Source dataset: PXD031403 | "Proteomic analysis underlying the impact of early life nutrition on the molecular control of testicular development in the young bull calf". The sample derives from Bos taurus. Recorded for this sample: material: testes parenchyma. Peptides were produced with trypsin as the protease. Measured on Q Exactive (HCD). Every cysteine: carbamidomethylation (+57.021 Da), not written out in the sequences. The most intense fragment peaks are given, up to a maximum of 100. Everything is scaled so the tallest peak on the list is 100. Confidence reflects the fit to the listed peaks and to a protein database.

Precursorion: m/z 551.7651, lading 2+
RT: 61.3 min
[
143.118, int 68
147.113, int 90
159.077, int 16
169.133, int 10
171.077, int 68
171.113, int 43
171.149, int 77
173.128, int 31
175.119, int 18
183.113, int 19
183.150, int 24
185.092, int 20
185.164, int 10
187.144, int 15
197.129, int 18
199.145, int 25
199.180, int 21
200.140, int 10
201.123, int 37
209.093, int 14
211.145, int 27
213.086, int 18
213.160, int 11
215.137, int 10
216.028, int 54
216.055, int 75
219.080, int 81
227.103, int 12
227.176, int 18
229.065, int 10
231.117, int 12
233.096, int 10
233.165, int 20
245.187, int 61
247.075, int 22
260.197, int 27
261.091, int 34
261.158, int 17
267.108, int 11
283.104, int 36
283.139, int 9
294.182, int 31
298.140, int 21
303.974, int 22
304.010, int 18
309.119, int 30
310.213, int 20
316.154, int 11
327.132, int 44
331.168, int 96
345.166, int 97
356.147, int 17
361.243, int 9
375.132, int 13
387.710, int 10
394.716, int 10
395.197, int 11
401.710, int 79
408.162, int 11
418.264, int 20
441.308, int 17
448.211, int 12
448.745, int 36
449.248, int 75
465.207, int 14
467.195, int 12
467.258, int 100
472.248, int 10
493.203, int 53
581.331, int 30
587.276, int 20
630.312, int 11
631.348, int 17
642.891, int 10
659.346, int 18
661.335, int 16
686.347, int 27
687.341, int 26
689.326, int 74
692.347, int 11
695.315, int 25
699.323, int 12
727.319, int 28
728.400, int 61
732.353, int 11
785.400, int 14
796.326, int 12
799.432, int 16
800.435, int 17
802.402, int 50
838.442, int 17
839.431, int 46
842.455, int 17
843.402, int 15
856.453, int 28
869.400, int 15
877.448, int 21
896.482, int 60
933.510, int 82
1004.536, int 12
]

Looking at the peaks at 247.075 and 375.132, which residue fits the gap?
With a residue mass of 128.059, glutamine (Q) matches the gap of 128.057.

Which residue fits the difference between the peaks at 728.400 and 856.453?
Taking the difference yields 128.053, in agreement with glutamine (Q), residue mass 128.059.

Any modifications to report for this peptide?
No modification to report.

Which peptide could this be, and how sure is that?
#1 DMQFYGTLK: almost certain

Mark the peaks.
mz,ion
147.113,y1
201.123,y4-NH3^2
219.080,a2
229.065,b2-H2O
247.075,b2
260.197,y2
361.243,y3
375.132,b3
418.264,y4
581.331,y5
728.400,y6
838.442,y7-H2O
839.431,y7-NH3
856.453,y7

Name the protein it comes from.
Phylloquinone omega-hydroxylase CYP4F2-like (LOC507615, A0AAA9S7M4), residues 161 to 169.

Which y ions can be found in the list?
y1, y2, y3, y4, y5, y6 and y7.

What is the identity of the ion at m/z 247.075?
The peak at m/z 247.075 comes from b2, that is, the first 2 residues (DM), charge 1+.

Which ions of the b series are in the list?
b2 and b3.